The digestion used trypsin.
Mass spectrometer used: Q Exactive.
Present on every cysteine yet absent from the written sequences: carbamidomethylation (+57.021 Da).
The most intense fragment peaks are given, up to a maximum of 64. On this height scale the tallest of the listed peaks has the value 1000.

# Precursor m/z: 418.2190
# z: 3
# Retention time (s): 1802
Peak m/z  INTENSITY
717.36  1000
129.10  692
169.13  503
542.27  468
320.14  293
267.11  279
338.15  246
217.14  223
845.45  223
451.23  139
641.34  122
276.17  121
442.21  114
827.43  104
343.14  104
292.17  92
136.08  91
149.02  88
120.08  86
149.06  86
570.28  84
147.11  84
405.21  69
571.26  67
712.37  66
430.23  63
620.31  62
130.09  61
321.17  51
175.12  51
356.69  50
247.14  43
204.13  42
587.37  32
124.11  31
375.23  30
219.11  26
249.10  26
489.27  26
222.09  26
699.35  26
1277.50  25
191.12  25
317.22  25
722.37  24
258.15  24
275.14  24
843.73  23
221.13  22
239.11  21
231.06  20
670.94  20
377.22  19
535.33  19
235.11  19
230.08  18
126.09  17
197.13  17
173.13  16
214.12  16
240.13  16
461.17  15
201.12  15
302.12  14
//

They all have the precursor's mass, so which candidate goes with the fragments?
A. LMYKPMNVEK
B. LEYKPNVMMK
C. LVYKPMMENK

(A)

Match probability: 99%
Assignments: 717.36 = y(6) | 129.10 = y(1)-H2O | 217.14 = a(2) | 845.45 = y(7) | 442.21 = int. PMNV | 343.14 = int. PMN | 136.08 = imm. Y | 570.28 = y(9)^2 | 147.11 = y(1) | 571.26 = int. PMNVE | 620.31 = y(5) | 130.09 = y(1)-NH3 | 375.23 = y(3) | 489.27 = y(4) | 699.35 = y(6)-H2O | 258.15 = y(2)-H2O